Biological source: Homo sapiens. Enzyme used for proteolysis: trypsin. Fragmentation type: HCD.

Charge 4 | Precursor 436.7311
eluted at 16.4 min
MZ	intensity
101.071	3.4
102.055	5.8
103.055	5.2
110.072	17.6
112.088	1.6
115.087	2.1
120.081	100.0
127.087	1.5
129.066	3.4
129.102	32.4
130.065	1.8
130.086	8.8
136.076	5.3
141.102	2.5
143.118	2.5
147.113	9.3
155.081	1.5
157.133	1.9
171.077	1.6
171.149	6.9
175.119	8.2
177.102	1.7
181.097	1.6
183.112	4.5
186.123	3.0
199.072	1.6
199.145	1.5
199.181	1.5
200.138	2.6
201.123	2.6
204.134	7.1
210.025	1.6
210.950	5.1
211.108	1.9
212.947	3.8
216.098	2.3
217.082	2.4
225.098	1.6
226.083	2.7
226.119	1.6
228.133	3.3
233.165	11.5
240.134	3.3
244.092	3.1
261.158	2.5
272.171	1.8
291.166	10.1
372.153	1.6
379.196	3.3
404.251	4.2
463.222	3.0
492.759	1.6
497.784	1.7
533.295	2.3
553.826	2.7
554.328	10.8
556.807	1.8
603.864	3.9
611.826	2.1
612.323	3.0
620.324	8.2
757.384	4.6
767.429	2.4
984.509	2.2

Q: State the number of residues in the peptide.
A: Peptide length = 15 residues.

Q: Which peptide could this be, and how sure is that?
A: {"FLNEQKNLHSEISGK": 0.99}

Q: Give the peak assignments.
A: 101.071 = immonium Q, 102.055 = immonium E, 110.072 = immonium H, 120.081 = immonium F, 129.102 = y1-H2O, 130.086 = y1-NH3, 147.113 = y1, 183.112 = IS-H2O internal, 186.123 = y2-H2O, 199.072 = SE-H2O internal, 200.138 = LN-CO internal, 201.123 = IS internal, 204.134 = y2, 216.098 = NE-CO internal, 217.082 = SE internal, 225.098 = HS internal, 226.083 = NE-H2O internal, 228.133 = LN internal, 233.165 = a2, 244.092 = NE internal, 261.158 = b2, 291.166 = y3, 372.153 = NEQ internal, 379.196 = y7²⁺, 404.251 = y4, 492.759 = y9²⁺, 533.295 = y5, 556.807 = y10²⁺, 611.826 = y11-H2O²⁺, 612.323 = y11-NH3²⁺, 620.324 = y6, 757.384 = y7, 984.509 = y9

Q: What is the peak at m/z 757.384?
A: The peak at m/z 757.384 is the ion y7, which here means the last 7 residues (HSEISGK), charge 1+.

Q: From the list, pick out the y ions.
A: y1, y2, y3, y4, y5, y6, y7, y9 and y10.